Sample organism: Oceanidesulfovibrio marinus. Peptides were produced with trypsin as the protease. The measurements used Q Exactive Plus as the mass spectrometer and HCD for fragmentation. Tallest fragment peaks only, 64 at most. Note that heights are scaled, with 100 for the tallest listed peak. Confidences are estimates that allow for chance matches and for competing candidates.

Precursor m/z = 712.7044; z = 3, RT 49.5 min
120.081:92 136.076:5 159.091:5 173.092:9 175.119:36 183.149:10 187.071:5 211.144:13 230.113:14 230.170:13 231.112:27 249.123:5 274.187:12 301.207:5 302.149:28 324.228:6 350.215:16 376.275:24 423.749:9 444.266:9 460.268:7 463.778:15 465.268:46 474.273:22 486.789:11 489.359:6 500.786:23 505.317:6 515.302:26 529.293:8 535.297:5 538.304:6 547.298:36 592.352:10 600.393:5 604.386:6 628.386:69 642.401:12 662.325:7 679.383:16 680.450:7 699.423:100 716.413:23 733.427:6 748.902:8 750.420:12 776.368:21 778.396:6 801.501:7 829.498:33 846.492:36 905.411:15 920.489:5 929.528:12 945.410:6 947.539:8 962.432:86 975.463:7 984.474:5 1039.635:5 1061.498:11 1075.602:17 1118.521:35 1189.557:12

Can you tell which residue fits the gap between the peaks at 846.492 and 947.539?
Spacing 101.047 -> threonine (T), residue mass 101.048.

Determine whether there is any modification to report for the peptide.
Yes, this peptide has a TMT 6/10/11-plex tag on the N-terminus.

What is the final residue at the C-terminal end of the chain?
R, that is, arginine.

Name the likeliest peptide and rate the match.
[TMT6plex]-VDAIAFTAGVGENDSWVR - 0.99

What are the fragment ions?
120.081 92 immonium F
136.076 5 ?
159.091 5 immonium W
173.092 9 internal-TA
175.119 36 y1
183.149 10 ?
187.071 5 internal-DA
211.144 13 ?
230.113 14 internal-TAG
230.170 13 whole tag
231.112 27 internal-FT-18
249.123 5 internal-FT
274.187 12 y2
301.207 5 ?
302.149 28 ?
324.228 6 ?
350.215 16 ?
376.275 24 ?
423.749 9 ?
444.266 9 b2
460.268 7 y3
463.778 15 ?
465.268 46 ?
474.273 22 ?
486.789 11 ?
489.359 6 ?
500.786 23 ?
505.317 6 ?
515.302 26 b3
529.293 8 y4-18
535.297 5 ?
538.304 6 ?
547.298 36 y4
592.352 10 ?
600.393 5 a4
604.386 6 ?
628.386 69 b4
642.401 12 ?
662.325 7 y5
679.383 16 ?
680.450 7 ?
699.423 100 b5
716.413 23 ?
733.427 6 ?
748.902 8 ?
750.420 12 ?
776.368 21 y6
778.396 6 ?
801.501 7 ?
829.498 33 ?
846.492 36 b6
905.411 15 y7
920.489 5 ?
929.528 12 b7-18
945.410 6 y8-17
947.539 8 b7
962.432 86 y8
975.463 7 ?
984.474 5 ?
1039.635 5 ?
1061.498 11 y9
1075.602 17 b9
1118.521 35 y10
1189.557 12 y11
Likely also present: [TMT6plex]-IASSAGIPLLSM[Oxidation]ASSEK[TMT6plex] (3+), giving 376.28 is y1, 505.32 is y2, 592.35 is y3, 679.38 is y4, 716.41 is b6, 750.42 is y5, 829.50 is b7, 1039.64 is b9